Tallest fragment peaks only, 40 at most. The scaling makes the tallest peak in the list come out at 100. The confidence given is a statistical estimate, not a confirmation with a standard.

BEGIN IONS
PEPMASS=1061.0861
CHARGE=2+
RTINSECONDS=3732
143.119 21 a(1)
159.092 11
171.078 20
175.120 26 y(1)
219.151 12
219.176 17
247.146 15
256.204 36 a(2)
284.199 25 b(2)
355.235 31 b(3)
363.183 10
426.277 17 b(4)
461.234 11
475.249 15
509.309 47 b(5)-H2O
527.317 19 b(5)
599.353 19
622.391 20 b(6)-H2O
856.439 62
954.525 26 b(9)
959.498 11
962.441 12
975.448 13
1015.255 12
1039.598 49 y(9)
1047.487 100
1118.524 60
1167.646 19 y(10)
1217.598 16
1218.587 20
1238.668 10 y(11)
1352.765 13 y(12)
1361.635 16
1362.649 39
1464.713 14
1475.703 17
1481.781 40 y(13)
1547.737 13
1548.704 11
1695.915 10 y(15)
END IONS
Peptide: (cam)-IIAATIENAQPILQIDNAR (70%)

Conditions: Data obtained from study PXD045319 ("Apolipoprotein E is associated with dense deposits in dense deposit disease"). The biological source of the sample is Homo sapiens. Conditions of this sample: material: laser-microdissected glomeruli (FFPE kidney biopsy); clinical group: C3 glomerulonephritis. The digesting enzyme was trypsin.